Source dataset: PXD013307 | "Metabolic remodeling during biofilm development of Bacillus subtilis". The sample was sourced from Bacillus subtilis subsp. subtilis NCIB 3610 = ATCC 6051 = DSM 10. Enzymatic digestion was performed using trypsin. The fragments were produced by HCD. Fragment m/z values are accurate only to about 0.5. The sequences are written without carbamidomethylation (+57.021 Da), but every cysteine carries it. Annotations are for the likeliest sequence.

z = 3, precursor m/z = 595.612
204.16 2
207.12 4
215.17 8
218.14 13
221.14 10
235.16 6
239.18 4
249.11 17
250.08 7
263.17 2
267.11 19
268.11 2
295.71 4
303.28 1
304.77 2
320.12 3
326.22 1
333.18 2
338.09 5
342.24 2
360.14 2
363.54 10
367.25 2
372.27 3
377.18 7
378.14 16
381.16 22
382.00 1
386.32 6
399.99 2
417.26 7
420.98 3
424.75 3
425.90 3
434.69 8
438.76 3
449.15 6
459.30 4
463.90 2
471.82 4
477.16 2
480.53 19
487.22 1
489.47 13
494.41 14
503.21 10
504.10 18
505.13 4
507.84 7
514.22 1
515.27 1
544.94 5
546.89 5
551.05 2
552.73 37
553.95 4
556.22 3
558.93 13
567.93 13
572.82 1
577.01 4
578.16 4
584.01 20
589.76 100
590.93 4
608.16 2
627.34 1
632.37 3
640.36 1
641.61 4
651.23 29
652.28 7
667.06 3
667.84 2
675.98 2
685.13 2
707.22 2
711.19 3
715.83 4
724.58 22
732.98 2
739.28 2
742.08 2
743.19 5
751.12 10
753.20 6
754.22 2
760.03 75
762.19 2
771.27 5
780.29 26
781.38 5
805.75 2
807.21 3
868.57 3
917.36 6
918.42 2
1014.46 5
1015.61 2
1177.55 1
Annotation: 249.11 = b2-H2O, 267.11 = b2, 320.12 = b3-H2O, 338.09 = b3, 417.26 = y4, 434.69 = b7++, 459.30 = y8++, 494.41 = b8-H2O++, 503.21 = b8++, 504.10 = y5, 505.13 = y5 13C, 507.84 = y9++, 552.73 = y14+++, 558.93 = b9-H2O++, 567.93 = b9++, 608.16 = b5, 651.23 = y6, 652.28 = y6 13C, 724.58 = y12++, 751.12 = y13-H2O++ or y13-NH3++, 760.03 = y13++, 771.27 = b6, 780.29 = y7, 781.38 = y7 13C, 917.36 = y8, 918.42 = y8 13C, 1014.46 = y9, 1015.61 = y9 13C
Peptide candidates:
  EHANRYPHEFSGGQR (very high)
Monoisotopic mass: 1783.8139 Da; Matched intensity: 48%; Source protein: Oligopeptide transport ATP-binding protein OppF (oppF, P24137); Protein positions: 142-156; Order not fixed by the main ion series: N4-R5, G12-R15